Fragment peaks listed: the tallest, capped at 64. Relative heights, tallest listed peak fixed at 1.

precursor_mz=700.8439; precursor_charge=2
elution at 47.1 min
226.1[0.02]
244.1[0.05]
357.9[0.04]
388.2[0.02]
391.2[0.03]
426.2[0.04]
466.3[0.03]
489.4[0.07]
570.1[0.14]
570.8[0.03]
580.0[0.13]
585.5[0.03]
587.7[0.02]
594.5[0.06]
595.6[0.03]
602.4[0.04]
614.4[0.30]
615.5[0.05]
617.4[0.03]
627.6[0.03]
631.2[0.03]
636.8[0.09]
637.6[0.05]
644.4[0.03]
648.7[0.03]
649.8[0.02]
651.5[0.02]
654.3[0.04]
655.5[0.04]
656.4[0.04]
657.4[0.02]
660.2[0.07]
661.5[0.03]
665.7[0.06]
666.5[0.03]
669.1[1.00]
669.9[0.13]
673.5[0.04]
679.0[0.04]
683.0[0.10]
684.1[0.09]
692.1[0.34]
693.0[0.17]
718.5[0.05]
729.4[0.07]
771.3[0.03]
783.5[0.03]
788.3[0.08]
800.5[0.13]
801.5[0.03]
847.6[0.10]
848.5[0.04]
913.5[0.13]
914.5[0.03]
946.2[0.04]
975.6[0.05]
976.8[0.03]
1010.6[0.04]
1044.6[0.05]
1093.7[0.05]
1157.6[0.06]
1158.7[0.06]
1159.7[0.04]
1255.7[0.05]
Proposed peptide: M[Oxidation]DYKETLLM[Oxidation]PK (secure)
Monoisotopic mass: 1399.6727 Da | Intensity explained: 22% | Bond coverage: 7 of 10 | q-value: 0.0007 | Source protein: Isoleucine--tRNA ligase (ileS, A6QG93) | Protein positions: 1-11 | Taxon: Staphylococcus aureus | Residues the ladder does not order: M1-D2, P10-K11
Annotated peaks: y2 (244.1), y3 (391.2), y5 (617.4), y6 (718.5), y7 (847.6), y8 (975.6), y9++ (570.1), b3 (426.2), b5 (683.0), b8 (1010.6), b9 (1157.6), prec-H2O++ (692.1), y7 iso1 (848.5), y8 iso1 (976.8)

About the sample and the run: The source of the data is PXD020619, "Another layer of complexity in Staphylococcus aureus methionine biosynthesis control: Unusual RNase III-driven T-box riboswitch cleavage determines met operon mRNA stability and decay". Sample source (organism): Staphylococcus aureus subsp. aureus str. Newman. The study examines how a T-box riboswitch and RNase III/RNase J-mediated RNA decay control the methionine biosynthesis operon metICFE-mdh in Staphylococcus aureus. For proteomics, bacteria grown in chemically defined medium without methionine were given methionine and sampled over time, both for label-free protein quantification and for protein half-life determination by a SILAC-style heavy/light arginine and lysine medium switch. Sample conditions: strain: Newman; material: cells; medium: chemically defined medium without methionine; treatment: methionine addition after methionine deprivation; dose: 10 mM methionine; time: 60 min after methionine addition; method: Orbitrap Elite, label-free. Enzyme used for proteolysis: trypsin. Ion dissociation was performed by CID. Fragments were measured at unit resolution, so match them within 0.5 m/z.